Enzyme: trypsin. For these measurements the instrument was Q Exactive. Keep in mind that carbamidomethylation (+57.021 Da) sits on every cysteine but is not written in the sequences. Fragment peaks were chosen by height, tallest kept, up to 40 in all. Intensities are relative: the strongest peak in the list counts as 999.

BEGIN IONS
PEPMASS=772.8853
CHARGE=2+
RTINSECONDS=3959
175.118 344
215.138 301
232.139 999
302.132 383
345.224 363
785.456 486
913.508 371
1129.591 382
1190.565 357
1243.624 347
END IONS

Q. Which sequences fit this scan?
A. SDVNDTQAQQLIGR (near certain)

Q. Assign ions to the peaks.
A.
ion	m/z
y1	175.118
y2	232.139
y3	345.224
y7	785.456
y8	913.508
y10	1129.591
y11	1243.624
b3	302.132

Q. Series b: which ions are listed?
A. b3.